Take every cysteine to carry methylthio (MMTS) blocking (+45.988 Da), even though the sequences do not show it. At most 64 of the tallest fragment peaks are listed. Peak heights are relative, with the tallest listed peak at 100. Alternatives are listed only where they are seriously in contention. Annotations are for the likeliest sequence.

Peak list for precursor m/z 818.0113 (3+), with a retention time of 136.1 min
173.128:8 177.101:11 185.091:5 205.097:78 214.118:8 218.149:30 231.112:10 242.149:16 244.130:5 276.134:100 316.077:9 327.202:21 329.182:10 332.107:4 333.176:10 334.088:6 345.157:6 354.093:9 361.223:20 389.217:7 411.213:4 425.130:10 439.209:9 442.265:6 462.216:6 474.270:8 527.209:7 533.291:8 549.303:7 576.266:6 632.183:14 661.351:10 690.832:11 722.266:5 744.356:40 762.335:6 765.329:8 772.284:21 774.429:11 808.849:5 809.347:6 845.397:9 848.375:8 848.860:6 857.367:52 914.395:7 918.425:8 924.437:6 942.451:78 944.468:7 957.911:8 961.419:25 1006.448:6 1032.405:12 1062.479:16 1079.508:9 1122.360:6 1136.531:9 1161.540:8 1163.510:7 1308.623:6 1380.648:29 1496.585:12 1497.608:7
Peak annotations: [(218.149, "y2"), (333.176, "y3"), (462.216, "y4"), (576.266, "y5"), (744.356, "y7"), (845.397, "y8"), (942.451, "y9"), (1079.508, "y10"), (1136.531, "y11"), (1380.648, "y13"), (690.832, "y13^2"), (765.329, "y14^2"), (808.849, "y15^2"), (857.367, "y16^2"), (914.395, "y17^2"), (957.911, "y18^2"), (1032.405, "y19^2"), (205.097, "b2"), (276.134, "b3"), (389.217, "b4"), (924.437, "y9-H2O"), (1062.479, "y10-NH3"), (848.860, "y16-NH3^2"), (722.266, "b7-NH3"), (177.101, "a2"), (361.223, "a4"), (185.091, "internal-PS"), (242.149, "internal-GAL"), (316.077, "internal-PSC-H2O"), (334.088, "internal-PSC"), (439.209, "internal-PFGH"), (527.209, "internal-PANED"), (809.347, "y15^2 isotope")]
Sequence: FGALCSNPSCPFGHPTPANEDAK
How sure: 0.99
Molecular formula: C104H154N28O33S4
Error: +0.2 ppm
Matched intensity: 69%
Bonds covered: 18 of 22
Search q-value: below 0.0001
Measured neutral mass: 2451.012 Da
Residues the ladder does not order: F1-G2, P11-F12, P17-A18, A22-K23

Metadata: The sample is from Saccharomyces cerevisiae. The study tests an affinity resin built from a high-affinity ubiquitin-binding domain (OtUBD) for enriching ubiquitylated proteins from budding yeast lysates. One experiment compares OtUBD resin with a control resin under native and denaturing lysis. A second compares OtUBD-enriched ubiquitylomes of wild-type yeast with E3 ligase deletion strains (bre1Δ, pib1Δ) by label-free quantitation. Sample conditions: material: whole cell lysate, affinity pulldown eluate; medium: YPD; time: mid-exponential phase. Peptides were generated by digestion with trypsin. Instrument | Q Exactive.